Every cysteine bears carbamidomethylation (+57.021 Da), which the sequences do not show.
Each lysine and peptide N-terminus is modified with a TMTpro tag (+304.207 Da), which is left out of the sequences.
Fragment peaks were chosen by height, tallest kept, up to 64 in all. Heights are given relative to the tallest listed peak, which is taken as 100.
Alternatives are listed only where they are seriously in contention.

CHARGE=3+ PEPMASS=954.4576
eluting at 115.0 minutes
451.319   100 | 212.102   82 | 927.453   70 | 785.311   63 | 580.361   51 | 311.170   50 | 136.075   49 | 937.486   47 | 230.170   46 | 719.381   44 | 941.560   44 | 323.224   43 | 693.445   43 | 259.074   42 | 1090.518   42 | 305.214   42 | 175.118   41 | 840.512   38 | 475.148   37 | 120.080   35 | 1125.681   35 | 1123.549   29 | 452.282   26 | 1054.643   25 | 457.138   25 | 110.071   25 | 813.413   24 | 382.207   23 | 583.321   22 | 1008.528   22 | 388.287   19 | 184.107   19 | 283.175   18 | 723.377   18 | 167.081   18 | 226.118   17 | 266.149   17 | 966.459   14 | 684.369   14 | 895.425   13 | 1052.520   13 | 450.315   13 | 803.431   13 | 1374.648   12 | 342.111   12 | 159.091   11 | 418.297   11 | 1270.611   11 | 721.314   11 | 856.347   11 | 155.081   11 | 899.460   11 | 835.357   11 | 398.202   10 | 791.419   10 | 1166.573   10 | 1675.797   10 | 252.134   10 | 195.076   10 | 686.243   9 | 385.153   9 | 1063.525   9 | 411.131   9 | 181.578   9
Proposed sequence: FMTENYPPGFSYADFAPQFTAR
Confidence: near certain, 99%
Other possibilities: -
Modified residues: only the fixed ones; Elemental formula: C128[13C]7H186N28[15N]2O37S; Calculated monoisotopic mass: 2860.3491 Da; Bond coverage: 11 of 21; Species: Mus musculus; Precursor neutral mass: 2860.351 Da; Stretches of unproven order: P7-Y12, F15-A16, P17-A21
Fragment matches:
120.080,F immonium
136.075,Y immonium
175.118,y_1
252.134,internal-PPG
305.214,intact tag
452.282,b_1
583.321,b_2
684.369,b_3
719.381,y_6
813.413,b_4
899.460,a_5
927.453,b_5
937.486,y_8
1052.520,y_9
1090.518,b_6
1123.549,y_10

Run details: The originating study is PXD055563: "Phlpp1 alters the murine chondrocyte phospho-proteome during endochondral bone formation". Organism of origin: Mus musculus. Sample details: material: chondrocytes; extract: total protein (unenriched); fraction: 11. The enzyme used for digestion was trypsin. The spectra were recorded on Orbitrap Fusion Lumos.